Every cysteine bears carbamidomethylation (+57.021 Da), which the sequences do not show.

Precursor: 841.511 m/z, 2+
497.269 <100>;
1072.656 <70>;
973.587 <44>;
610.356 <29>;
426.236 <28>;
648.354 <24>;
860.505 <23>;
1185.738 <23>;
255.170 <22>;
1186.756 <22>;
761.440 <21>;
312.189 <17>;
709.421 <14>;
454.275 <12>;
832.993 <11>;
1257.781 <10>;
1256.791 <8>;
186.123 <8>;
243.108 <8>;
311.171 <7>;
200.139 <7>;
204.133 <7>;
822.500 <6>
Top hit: [+27.9949]-LLGNAIVIVLGHHLGK
Conf.: 0.90
Alternative assignments: none
PTMs: formylation on the N-terminus | Molecular formula: C78H132N22O19 | Theoretical neutral mass: 1681.0039 Da | Matched intensity: 91% | Bond coverage: 11 of 15 | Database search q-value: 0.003 | Order not shown by the fragments: L1-L2, G11-H12, H13-L14, G15-K16
Matched peaks:
mz,ion
497.269,b5
1072.656,y10
973.587,y9
610.356,b6
426.236,b4
648.354,y6
860.505,y8
1185.738,y11
255.170,b2
761.440,y7
312.189,b3
709.421,b7
454.275,y4
832.993,parent-NH3++
1256.791,y12
186.123,y2-H2O
243.108,int GNA
204.133,y2
822.500,b8

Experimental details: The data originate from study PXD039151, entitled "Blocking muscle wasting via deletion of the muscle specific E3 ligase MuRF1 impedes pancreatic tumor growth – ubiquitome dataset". The sample material stems from Mus musculus. Protease for the digest: trypsin. The spectra come from Orbitrap Fusion Lumos, and fragmentation was by HCD.